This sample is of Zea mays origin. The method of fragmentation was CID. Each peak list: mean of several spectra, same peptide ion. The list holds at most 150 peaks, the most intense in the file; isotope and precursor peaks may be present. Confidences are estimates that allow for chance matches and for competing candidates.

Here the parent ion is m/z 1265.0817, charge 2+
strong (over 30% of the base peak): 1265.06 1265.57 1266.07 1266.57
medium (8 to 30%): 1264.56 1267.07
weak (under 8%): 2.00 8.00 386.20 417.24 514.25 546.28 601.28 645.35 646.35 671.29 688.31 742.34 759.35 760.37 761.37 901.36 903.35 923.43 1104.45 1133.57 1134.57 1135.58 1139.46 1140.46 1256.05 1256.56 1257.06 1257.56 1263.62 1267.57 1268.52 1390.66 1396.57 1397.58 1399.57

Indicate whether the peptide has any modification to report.
Yes, it has carbamidomethylation on C9.

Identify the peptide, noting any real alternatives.
GTNIQSSAC(+57.02)GYQEPLYDVEELR
Confidence: 99%
Alternatives: none found

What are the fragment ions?
mz,ion
417.24,y3
546.28,y4
645.35,y5
760.37,y6
923.43,y7
1133.57,y9
1390.66,y11
386.20,b4
514.25,b5
601.28,b6
688.31,b7
759.35,b8
1139.46,b11
1396.57,b13
671.29,b7-NH3
901.36,b9-H2O
1256.05,precursor-H2O++
1265.06,precursor++
646.35,y5 13C
761.37,y6 13C
1134.57,y9 13C
1135.58,y9 13C2
1140.46,b11 13C
1256.56,precursor-H2O++ 13C
1257.06,precursor-H2O++ 13C2
1257.56,precursor-H2O++ 13C3
1265.57,precursor++ 13C
1266.07,precursor++ 13C2
1266.57,precursor++ 13C3
1397.58,b13 13C

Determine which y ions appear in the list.
y3, y4, y5, y6, y7, y9 and y11.

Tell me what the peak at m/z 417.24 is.
The peak at m/z 417.24 is the ion y3, which here means the last 3 residues (ELR), charge 1+.